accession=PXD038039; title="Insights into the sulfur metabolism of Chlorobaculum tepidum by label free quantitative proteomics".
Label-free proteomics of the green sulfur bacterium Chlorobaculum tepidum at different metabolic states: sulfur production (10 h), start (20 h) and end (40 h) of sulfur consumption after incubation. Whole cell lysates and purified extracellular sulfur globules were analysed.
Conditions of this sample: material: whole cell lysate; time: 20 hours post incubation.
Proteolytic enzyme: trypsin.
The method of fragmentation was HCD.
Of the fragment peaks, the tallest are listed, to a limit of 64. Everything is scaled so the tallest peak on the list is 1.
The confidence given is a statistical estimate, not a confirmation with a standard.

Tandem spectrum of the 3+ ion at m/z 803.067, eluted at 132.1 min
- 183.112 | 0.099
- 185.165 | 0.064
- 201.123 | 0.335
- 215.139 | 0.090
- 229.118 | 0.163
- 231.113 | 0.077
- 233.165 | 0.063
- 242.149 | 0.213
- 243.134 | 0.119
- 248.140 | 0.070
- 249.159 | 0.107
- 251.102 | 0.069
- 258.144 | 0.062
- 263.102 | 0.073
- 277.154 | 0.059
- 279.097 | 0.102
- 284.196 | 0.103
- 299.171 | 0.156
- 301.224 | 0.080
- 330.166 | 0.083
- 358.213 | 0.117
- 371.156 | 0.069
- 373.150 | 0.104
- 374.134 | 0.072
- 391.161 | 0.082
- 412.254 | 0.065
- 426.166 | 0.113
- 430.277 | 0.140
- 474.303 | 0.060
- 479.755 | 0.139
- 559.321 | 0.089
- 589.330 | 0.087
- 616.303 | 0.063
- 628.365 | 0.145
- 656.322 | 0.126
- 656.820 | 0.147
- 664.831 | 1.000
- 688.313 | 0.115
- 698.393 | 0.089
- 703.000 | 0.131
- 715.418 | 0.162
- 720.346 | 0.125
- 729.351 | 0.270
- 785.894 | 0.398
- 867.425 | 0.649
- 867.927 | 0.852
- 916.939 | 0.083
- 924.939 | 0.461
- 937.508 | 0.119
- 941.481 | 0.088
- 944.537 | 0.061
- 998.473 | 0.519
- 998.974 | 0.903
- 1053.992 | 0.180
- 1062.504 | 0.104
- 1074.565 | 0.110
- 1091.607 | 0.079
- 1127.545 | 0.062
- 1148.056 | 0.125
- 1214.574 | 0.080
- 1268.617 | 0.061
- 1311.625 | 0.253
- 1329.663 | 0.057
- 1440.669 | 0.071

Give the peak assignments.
{"664.831": "y13^2", "998.974": "y18^2 iso1", "867.927": "y16^2 iso1", "867.425": "y16^2", "998.473": "y18^2", "924.939": "b17^2", "785.894": "y15^2", "729.351": "y14^2", "1311.625": "y13-NH3", "242.149": "internal IQ", "1053.992": "y19-NH3^2", "715.418": "y6", "299.171": "internal GIQ", "656.820": "y13-NH3^2 iso1", "430.277": "y4", "479.755": "y9^2", "656.322": "y13-NH3^2", "720.346": "y14-H2O^2", "243.134": "internal IE", "358.213": "y6^2", "426.166": "internal FDY", "249.159": "internal YI-CO", "1062.504": "y19^2", "284.196": "b3", "279.097": "internal DY", "215.139": "internal IE-CO", "698.393": "y6-NH3", "559.321": "b5", "941.481": "y9-NH3", "391.161": "internal QFD", "1214.574": "y12-NH3", "263.102": "internal FD", "1440.669": "y14-NH3", "251.102": "internal DY-CO", "371.156": "internal EPSG", "412.254": "b4", "616.303": "y12^2", "1127.545": "y11-NH3", "277.154": "internal YI"}

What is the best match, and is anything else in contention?
1) LGIQFDYIEPSGEGADREAALR	0.99

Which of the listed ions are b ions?
b3, b4, b5 and b17.

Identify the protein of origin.
Basic membrane protein A (bmpA, Q8KDL1), residues 72 to 93.

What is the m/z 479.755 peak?
That peak, m/z 479.755, is y9^2: the last 9 residues (GADREAALR), charge 2+.

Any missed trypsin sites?
Missed sites: 1, after R17.